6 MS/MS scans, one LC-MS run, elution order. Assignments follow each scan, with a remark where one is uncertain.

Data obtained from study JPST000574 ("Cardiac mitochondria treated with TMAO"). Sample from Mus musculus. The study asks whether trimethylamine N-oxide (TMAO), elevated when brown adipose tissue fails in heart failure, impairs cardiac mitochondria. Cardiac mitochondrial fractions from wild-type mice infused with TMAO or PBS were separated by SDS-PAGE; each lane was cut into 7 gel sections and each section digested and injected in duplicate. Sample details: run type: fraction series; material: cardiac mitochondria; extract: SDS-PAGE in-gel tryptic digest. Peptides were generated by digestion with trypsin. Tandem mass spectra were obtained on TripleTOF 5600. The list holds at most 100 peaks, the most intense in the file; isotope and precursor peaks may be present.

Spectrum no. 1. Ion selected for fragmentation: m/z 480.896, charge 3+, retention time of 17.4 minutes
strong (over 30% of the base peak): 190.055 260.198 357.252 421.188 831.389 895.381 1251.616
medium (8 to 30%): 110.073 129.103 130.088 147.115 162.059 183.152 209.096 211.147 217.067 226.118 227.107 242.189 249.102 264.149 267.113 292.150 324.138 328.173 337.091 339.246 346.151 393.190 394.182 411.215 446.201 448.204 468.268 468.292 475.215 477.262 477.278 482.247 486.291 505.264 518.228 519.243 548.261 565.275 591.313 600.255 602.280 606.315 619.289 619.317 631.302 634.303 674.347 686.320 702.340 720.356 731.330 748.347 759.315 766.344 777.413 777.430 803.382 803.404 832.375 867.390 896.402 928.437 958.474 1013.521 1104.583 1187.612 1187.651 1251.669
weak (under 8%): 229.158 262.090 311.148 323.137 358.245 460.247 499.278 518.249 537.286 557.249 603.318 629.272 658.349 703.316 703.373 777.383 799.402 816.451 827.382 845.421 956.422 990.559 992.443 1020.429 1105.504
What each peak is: 110.073: imm(H) | 129.103: y1-H2O | 130.088: y1-NH3 | 147.115: y1 | 162.059: a1 | 190.055: b1 | 242.189: y2-H2O | 260.198: y2 | 328.173: NGR internal | 337.091: b2 | 357.252: y3 | 421.188: PGHE internal | 468.292: y4-H2O | 475.215: precursor-NH3+++ | 486.291: y4 | 600.255: b5-CH4SO | 606.315: y5-NH3 | 777.430: y7 | 990.559: y9 | 1104.583: y10 | 1251.616: y11
Top candidate: [+42.0106]-M[+15.9949]M[+15.9949]NGRPGHEPLK, probability 0.99
Modified residues: acetylation on the N-terminus, oxidation on M1 and oxidation on M2; Cleavages seen: 8 of 11

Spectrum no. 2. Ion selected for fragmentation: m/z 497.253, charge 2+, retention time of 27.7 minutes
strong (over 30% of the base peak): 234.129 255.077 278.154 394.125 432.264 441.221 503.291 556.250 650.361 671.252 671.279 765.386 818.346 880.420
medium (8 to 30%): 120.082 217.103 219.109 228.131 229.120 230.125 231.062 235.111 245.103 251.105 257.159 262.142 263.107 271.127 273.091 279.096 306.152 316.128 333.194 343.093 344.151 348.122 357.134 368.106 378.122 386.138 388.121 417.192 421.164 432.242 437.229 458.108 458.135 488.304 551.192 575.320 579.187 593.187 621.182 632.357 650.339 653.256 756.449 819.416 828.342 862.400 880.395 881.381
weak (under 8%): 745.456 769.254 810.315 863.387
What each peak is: none
Top candidate: unidentified

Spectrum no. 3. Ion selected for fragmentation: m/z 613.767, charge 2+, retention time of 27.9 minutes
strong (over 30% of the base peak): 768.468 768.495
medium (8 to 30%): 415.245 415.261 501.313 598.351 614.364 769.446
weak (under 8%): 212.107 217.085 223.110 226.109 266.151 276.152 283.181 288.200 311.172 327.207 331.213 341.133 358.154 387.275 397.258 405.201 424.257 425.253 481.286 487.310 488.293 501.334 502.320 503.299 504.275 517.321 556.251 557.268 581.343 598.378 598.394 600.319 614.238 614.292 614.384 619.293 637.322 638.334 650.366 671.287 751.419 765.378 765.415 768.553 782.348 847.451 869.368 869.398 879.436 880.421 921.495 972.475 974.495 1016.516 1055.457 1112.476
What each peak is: 276.152: y2 | 358.154: b3 | 405.201: y3 | 504.275: y4 | 619.293: y5 | 782.348: y6 | 869.398: y7 | 1055.457: y8 | 1112.476: y9
Top candidate: NGWSYDVEEK, probability 0.90
Modified residues: none; Cleavages seen: 8 of 9

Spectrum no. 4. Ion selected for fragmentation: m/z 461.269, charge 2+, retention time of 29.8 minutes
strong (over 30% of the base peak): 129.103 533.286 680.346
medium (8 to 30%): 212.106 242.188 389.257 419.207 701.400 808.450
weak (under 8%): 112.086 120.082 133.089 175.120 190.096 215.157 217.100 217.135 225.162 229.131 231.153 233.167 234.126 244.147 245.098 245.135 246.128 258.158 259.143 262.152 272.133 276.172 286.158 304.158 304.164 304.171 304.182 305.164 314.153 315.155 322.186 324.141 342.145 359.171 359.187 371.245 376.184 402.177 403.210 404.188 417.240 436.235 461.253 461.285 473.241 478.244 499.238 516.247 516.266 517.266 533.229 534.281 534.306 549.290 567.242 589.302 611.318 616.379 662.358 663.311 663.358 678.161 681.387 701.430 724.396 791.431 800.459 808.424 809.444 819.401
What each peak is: 112.086: imm(R-NH3) | 120.082: imm(F) | 175.120: y1 | 212.106: PN internal | 225.162: b2-NH3 | 242.188: b2 | 276.172: KF internal | 305.164: y2-NH3 | 322.186: y2 | 359.171: FPN internal | 371.245: b3-H2O | 389.257: b3 | 419.207: y3-NH3 | 436.235: y3 | 516.266: y4-NH3 | 533.286: y4 | 680.346: y5 | 791.431: y6-NH3 | 808.450: y6
Top candidate: IKFPNFR, probability 0.99
Modified residues: none; Cleavages seen: 6 of 6

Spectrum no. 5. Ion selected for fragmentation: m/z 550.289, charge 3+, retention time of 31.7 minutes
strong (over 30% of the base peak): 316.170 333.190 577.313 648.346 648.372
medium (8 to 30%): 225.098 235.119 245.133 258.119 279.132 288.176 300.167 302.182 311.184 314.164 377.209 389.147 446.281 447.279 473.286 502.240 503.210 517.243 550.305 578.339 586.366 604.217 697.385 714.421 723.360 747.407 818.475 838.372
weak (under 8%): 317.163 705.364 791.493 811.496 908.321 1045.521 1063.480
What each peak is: 311.184: b3 | 473.286: y4 | 586.366: y5 | 697.385: y6-NH3 | 714.421: y6 | 723.360: b6 | 838.372: b7 | 1063.480: b9
Top candidate: GPRPWEDPQLLQGR, probability 0.90
Modified residues: none; Cleavages seen: 6 of 13

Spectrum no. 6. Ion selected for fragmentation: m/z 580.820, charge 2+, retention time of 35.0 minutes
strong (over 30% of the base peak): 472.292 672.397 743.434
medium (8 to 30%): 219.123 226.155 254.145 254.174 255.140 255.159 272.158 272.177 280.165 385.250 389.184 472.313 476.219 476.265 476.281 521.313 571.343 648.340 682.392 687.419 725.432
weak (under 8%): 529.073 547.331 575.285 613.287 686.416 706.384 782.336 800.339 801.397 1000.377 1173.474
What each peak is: none
Top candidate: none found